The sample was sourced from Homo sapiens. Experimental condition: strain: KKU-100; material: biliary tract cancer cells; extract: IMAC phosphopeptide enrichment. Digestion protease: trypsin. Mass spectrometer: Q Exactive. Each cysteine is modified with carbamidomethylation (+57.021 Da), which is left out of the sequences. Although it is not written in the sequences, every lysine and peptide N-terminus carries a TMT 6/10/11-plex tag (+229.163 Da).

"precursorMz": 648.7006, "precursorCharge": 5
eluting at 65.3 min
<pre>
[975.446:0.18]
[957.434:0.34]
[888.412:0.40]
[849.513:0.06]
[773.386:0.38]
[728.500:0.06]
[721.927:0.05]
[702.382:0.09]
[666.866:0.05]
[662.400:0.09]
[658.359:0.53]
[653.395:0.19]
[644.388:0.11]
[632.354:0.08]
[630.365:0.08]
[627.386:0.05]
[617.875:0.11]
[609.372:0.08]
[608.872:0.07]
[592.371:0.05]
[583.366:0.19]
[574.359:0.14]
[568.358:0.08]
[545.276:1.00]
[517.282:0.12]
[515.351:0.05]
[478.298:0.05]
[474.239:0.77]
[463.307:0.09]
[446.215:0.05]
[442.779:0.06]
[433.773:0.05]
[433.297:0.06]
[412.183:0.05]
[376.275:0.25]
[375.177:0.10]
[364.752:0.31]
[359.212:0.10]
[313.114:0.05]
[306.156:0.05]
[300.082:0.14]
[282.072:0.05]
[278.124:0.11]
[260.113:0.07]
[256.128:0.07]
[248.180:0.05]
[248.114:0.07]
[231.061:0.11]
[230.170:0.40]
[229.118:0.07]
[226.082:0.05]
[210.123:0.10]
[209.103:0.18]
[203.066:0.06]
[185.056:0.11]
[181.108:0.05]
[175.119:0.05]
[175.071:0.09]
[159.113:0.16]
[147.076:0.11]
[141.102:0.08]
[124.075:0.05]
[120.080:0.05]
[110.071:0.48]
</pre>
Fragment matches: y1 (376.28), y4 (728.50), y4²⁺ (364.75), y9²⁺ (632.35), b1 (359.21), b2 (474.24), b3 (545.28), b4 (658.36), b5 (773.39), b6 (888.41), b7 (975.45), y2-NH3 (515.35), y6-H3PO4²⁺ (442.78), y7-H3PO4²⁺ (478.30), y9-H3PO4²⁺ (583.37), y10-H3PO4²⁺ (666.87), y11-H3PO4²⁺ (702.38), b7-H2O (957.43), a3 (517.28), a4 (630.37), SS-CO internal (147.08), SS internal (175.07), HA-CO internal (181.11), DS-H2O internal (185.06), DS internal (203.07), HA internal (209.10), LD internal (229.12), DD internal (231.06), imm(H) (110.07), intact tag (230.17)
Candidate: EDALDDSVSSSS[+79.9663]VHAS[+79.9663]PLASS[+79.9663]PVRK, probability 0.15 or EDALDDSVS[+79.9663]SSSVHAS[+79.9663]PLASS[+79.9663]PVRK, probability 0.15 or EDALDDSVSS[+79.9663]SSVHAS[+79.9663]PLASS[+79.9663]PVRK, probability 0.15 or EDALDDSVSSS[+79.9663]SVHAS[+79.9663]PLASS[+79.9663]PVRK, probability 0.15
Neutral mass: 3238.467 Da